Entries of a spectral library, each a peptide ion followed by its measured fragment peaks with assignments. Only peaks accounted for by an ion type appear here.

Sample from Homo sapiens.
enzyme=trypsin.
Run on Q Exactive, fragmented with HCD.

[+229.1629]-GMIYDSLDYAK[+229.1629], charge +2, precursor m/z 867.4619
- 136.076;10 imm. Y
- 230.170;100 tag ion
- 259.197;5 a1
- 287.192;25 b1
- 376.276;48 y1
- 390.238;18 a2
- 418.232;45 b2
- 429.302;2 y2-H2O
- 447.313;20 y2
- 503.322;13 a3
- 531.316;26 b3
- 593.354;1 y3-NH3
- 610.376;43 y3
- 666.389;5 a4
- 694.378;11 b4
- 725.403;9 y4
- 809.407;48 b5
- 838.490;7 y5
- 858.459;4 p-H2O^2
- 878.430;2 b6-H2O
- 896.436;13 b6
- 925.518;20 y6
- 981.530;5 a7
- 1009.525;6 b7
- 1040.548;9 y7
- 1124.550;40 b8
- 1203.610;13 y8
- 1259.614;2 a9
- 1287.615;8 b9
- 1316.695;4 y9
- 1358.650;7 b10
- 1447.744;4 y10
Certainty: almost certain

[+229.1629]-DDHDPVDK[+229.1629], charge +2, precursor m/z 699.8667
- 197.128;8 internal PV
- 230.170;55 tag ion
- 253.093;6 internal DH
- 345.197;25 b1
- 376.275;68 y1
- 460.223;69 b2
- 491.302;16 y2
- 569.288;14 a3
- 597.282;18 b3
- 687.424;100 y4
- 694.299;13 b4-H2O
- 712.308;87 b4
- 939.507;6 y6
- 1023.455;7 b7
Certainty: almost certain

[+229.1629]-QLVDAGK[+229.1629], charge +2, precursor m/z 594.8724
- 230.170;100 tag ion
- 244.092;4 internal DAG
- 330.234;22 a1
- 358.229;42 b1
- 376.276;35 y1
- 443.318;7 a2
- 471.313;23 b2
- 486.324;5 y3-H2O
- 487.305;9 y3-NH3
- 504.335;52 y3
- 542.387;2 a3
- 570.382;16 b3
- 586.358;6 p-NH3^2
- 619.362;20 y4
- 685.408;42 b4
- 718.431;14 y5
- 813.465;5 b6
Certainty: highly likely

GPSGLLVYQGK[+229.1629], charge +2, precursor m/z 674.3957
- 136.076;11 imm. Y
- 145.061;1 internal SG
- 155.081;9 b2
- 157.097;2 internal PS-CO
- 167.081;2 internal PS-H2O
- 171.113;2 internal GL
- 185.092;4 internal PS
- 224.103;18 b3-H2O
- 230.170;52 tag ion
- 240.134;3 internal SGL-H2O
- 242.114;16 b3
- 258.145;8 internal SGL
- 281.124;6 b4-H2O
- 284.197;7 internal GLL
- 299.135;9 b4
- 349.151;2 internal YQG
- 355.198;8 internal PSGL
- 376.276;23 y1
- 384.223;29 a5
- 394.209;15 b5-H2O
- 412.219;19 b5
- 433.297;79 y2
- 497.308;12 a6
- 507.292;6 b6-H2O
- 525.303;7 b6
- 543.344;3 y3-H2O
- 544.330;16 y3-NH3
- 561.356;46 y3
- 724.419;100 y4
- 823.488;58 y5
- 936.569;27 y6
Certainty: almost certain

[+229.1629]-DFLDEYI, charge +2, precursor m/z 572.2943
- 120.081;4 imm. F
- 132.102;7 y1
- 136.076;81 imm. Y
- 230.170;10 tag ion
- 245.077;1 internal DE
- 295.165;6 y2
- 345.197;24 b1
- 464.271;11 a2
- 492.265;28 b2
- 577.355;8 a3
- 605.348;16 b3
- 720.377;100 b4
- 821.425;16 a5
- 831.406;1 b5-H2O
- 849.420;32 b5
Certainty: almost certain